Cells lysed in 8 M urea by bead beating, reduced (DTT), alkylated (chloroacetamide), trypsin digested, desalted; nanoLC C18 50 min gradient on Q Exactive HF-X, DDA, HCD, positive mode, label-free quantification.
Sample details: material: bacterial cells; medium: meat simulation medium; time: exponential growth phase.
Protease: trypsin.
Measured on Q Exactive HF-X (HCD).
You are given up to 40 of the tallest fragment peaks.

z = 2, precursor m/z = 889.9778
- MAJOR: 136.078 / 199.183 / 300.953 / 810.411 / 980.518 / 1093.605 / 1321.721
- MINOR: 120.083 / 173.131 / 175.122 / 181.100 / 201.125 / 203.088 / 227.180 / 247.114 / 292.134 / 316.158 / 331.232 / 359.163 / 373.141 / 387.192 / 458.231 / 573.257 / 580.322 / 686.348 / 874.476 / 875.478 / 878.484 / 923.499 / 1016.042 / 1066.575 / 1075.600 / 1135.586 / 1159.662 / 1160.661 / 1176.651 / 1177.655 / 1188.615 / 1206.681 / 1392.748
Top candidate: VTDAADILGLTEYLER (0.99)
Elemental formula: C78H127N19O28; Mass error: +17.6 ppm; Matched intensity: 67%; Bond coverage: 11 of 15; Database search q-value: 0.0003; Protein: ABC transporter ATP-binding protein (msmX, A0A1D2K6B8); Location: 116-131
Peak identities: 136.078 imm(Y), 173.131 a2+, 175.122 y1+, 199.183 internal-IL-CO, 201.125 b2+, 227.180 internal-IL, 316.158 b3+, 359.163 internal-TDAA, 373.141 internal-DAAD, 387.192 b4+, 458.231 b5+, 573.257 b6+, 580.322 y4+, 686.348 b7+, 810.411 y6+, 923.499 y7+, 980.518 y8+, 1075.600 y9-H2O+, 1093.605 y9+, 1206.681 y10+, 1321.721 y11+, 1392.748 y12+